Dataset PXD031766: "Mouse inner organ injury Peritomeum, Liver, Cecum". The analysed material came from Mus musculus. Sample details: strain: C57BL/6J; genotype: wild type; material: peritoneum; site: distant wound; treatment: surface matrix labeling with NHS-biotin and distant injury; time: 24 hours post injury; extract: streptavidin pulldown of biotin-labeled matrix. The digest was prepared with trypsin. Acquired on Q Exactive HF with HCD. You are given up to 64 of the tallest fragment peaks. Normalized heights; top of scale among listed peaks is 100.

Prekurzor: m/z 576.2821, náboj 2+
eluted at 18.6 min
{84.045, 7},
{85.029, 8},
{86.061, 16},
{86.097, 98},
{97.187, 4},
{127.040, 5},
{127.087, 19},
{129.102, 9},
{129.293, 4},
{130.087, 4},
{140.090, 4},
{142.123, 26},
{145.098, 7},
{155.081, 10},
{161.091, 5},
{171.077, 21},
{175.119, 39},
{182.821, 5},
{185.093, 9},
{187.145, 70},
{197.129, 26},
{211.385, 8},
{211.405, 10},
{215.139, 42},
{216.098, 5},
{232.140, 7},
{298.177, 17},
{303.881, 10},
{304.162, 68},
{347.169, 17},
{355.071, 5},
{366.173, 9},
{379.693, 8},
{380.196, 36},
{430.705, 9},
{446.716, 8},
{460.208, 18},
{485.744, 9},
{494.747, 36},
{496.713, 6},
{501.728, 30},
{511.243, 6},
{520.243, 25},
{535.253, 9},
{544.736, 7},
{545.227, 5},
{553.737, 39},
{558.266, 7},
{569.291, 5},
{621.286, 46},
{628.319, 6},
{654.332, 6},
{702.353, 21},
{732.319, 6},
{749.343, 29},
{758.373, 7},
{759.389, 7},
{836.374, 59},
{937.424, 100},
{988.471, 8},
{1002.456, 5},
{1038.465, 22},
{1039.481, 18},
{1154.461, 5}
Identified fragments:
84.045,immonium E-H2O
86.097,immonium L/I
175.119,y(1)
187.145,a(2)
197.129,b(2)-H2O
215.139,b(2)
216.098,int(SQ)
298.177,b(3)-H2O
304.162,y(2)
366.173,y(6)-H2O++
460.208,y(8)-H2O++
520.243,y(4)
621.286,y(5)
732.319,y(6)-NH3
749.343,y(6)
836.374,y(7)
937.424,y(8)
1038.465,y(9)
Likeliest peptide: ITTSQTTDER - 0.99
Chemical formula: C45H78N14O21
Bonds covered: 8 of 9
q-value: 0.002
From protein: Collagen alpha-1(IX) chain (Col9a1, Q05722)
Protein's organism: Mus musculus
Observed mass: 1150.550 Da
Residues the ladder does not order: T7-D8